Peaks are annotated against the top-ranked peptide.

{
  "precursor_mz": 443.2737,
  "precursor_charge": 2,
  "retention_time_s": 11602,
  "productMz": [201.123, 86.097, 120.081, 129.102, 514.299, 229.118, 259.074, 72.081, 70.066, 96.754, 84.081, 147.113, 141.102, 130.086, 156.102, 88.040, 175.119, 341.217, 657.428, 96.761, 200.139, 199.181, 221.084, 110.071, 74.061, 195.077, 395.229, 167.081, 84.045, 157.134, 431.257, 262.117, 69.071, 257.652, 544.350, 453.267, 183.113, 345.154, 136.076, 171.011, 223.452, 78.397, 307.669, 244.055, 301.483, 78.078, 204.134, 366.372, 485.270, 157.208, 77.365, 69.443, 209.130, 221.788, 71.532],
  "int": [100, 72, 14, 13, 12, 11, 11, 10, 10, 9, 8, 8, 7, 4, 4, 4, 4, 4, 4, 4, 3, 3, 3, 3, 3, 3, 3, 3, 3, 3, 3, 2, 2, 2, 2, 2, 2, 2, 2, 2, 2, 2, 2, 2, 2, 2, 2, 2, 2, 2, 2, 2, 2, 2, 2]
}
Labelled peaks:
  147.113 y1 +K
  204.134 y2 +G
  431.257 y4 +NI
  544.350 y5 +I
  657.428 y6 +I
  229.118 b2 +DI
  129.102 y1-H2O
  130.086 y1-NH3
  88.040 a1
  201.123 a2
  341.217 int. IIN
  84.081 immonium K-NH3
  86.097 immonium L/I
Top candidate: DIIINIGK, 0.98
Mods: none; Error: -0.3 ppm; Explained intensity: 60%; Bonds covered: 5 of 7; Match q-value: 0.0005; From protein: DNA topoisomerase I (TRIADDRAFT_30199, B3S6N7); Protein positions: 176-183

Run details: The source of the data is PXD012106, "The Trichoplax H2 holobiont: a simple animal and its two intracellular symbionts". Derived from Trichoplax sp. H2. Experimental condition: material: whole animals. Digest: trypsin. Fragmentation: HCD; instrument: Q Exactive.